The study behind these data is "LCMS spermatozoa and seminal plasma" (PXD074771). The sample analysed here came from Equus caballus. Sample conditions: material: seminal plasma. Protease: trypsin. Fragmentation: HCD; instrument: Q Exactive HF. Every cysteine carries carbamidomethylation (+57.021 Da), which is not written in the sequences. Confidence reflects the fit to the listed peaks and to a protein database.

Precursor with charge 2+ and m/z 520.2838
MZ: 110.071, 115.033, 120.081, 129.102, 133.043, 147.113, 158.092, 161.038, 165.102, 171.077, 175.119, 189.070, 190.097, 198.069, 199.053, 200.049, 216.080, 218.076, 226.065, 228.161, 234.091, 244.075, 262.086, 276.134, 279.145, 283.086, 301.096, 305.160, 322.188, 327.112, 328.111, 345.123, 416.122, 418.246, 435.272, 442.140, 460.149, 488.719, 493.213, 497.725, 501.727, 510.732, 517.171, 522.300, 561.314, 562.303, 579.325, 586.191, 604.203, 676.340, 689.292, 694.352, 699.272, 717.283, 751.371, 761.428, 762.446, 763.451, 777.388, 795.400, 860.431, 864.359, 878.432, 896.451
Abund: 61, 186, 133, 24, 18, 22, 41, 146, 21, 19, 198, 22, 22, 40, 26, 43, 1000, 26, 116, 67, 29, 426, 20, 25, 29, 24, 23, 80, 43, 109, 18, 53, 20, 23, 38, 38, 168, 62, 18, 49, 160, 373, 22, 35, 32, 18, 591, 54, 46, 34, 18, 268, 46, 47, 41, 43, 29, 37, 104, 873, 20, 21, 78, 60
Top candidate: no confident match